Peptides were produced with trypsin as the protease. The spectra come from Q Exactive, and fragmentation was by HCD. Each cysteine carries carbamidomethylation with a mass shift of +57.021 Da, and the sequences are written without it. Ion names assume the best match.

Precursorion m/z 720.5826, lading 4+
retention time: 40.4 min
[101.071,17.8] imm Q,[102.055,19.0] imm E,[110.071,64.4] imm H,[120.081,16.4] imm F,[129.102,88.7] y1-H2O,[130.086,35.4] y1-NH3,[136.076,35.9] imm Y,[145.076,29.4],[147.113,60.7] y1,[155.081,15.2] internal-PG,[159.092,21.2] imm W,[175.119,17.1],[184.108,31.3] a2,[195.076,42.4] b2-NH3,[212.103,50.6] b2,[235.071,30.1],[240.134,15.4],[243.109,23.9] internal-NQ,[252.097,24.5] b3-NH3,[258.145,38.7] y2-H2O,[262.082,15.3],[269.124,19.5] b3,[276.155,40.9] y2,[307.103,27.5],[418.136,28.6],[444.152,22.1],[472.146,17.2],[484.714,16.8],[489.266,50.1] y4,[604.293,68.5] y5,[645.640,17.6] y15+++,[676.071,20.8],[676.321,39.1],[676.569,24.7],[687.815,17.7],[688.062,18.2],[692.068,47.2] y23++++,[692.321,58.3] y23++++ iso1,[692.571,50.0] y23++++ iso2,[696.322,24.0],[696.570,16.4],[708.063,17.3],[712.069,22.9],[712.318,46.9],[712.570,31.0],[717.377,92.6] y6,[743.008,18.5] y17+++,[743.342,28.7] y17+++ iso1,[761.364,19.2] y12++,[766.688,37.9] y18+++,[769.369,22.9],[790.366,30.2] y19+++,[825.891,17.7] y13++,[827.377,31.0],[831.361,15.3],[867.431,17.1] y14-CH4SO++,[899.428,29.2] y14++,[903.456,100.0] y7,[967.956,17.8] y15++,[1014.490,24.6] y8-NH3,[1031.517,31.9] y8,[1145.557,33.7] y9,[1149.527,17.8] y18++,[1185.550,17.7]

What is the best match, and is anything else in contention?
NPGNQAAYEHFETM[Oxidation]KNQWIDNVEK
Match confidence: 99%